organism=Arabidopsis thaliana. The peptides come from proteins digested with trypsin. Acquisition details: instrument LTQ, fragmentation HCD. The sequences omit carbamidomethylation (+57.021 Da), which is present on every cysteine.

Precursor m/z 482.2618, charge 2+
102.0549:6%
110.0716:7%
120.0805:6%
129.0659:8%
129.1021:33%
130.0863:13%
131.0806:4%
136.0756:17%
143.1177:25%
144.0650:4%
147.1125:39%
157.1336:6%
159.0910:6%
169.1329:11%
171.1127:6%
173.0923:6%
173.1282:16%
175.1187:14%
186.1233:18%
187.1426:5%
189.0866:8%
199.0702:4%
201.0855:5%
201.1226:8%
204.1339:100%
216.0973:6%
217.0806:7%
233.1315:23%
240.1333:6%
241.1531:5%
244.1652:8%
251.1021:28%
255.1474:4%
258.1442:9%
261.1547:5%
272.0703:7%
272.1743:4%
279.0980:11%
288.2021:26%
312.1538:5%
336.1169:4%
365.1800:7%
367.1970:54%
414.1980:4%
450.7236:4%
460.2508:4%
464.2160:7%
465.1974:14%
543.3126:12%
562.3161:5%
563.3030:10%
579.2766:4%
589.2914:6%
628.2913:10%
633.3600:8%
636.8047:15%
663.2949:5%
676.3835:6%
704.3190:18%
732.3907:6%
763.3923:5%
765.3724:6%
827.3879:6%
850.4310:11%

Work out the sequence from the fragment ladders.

A precursor at m/z 482.2618 with charge 2+ means a neutral mass of 962.509 Da.

y series (read from the C-terminus; start 19.018, water plus a proton):
y1 147.1125: +128.0947 = K
y2 244.1652: +97.0527 = P
y(n) 543.3126: +299.1474 = a gap consistent with L/I + W
y(n) 763.3923: +220.0797 = a gap consistent with G + Y
y(n) 850.4310: +87.0387 = S
Step from the last y ion to MH+: 113.09 = L/I

Take a proton (1.007) as the start and read the b series from the N-terminus:
b2 201.1226: +200.1153 = a gap consistent with L/I + S, or T + V
b3 258.1442: +57.0216 = G

Given the precursor mass, the b ion at 258.1442 and the y ion at 543.3126 break bonds that are 163.07 apart: Y

The steps fix LSGY[299.1474]PK, where a mass stands for residues that they leave open. L stands for leucine or isoleucine, which have the same mass.

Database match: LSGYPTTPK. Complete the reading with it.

Gap 299.1474 -> PTT (299.148)
Peptide mass: 962.507 Da (calculated).

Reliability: 99%
Annotation: y1 +K = 147.1125 | y2 +P = 244.1652 | y5 +PTT = 543.3126 | y7 +GY = 763.3923 | y8 +S = 850.4310 | b2 +LS = 201.1226 | b3 +G = 258.1442 | y1-H2O = 129.1021 | y1-NH3 = 130.0863 | b3-H2O = 240.1333 | a2 = 173.1282 | immonium Y = 136.0756